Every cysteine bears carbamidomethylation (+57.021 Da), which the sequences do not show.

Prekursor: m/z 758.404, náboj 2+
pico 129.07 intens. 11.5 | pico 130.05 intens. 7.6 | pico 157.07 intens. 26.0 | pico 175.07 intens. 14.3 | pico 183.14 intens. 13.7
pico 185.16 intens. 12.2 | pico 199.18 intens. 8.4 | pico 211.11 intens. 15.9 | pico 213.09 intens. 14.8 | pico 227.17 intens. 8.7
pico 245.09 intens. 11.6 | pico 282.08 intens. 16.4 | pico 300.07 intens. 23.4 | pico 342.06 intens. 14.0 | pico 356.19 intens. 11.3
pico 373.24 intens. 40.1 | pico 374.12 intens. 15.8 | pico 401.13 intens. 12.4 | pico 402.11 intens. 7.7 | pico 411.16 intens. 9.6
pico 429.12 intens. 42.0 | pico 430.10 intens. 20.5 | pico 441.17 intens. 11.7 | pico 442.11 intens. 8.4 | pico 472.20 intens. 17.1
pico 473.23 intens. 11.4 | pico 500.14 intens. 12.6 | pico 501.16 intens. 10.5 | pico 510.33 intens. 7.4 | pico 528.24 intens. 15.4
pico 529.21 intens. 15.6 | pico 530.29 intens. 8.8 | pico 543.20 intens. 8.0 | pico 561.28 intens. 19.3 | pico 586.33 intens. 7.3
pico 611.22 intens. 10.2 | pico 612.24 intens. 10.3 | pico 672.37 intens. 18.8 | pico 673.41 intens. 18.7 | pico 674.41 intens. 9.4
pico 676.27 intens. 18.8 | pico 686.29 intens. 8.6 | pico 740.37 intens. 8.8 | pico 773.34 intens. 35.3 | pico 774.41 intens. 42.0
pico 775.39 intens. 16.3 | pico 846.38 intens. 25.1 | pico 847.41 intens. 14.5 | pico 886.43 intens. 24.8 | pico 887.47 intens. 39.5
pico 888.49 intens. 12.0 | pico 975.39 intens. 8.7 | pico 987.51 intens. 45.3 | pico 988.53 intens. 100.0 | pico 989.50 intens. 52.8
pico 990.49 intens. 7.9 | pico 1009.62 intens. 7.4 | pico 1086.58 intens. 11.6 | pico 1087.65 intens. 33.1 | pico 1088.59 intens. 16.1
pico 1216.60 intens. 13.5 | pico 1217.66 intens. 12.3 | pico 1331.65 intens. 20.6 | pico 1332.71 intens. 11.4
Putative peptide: none found
Observed mass: 1514.793 Da

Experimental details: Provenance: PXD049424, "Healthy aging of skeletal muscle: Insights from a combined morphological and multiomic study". Sample source (organism): Homo sapiens. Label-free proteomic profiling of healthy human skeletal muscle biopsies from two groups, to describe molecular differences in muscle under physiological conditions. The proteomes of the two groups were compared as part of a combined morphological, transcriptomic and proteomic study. The sample: material: skeletal muscle biopsy; clinical group: healthy (no neuromuscular disorder); extract: whole tissue protein lysate, tryptic digest. The digest was prepared with trypsin. The instrument in this experiment was Orbitrap Fusion Lumos; ions were fragmented by HCD. The fragment scans are low resolution (about ±0.5 m/z).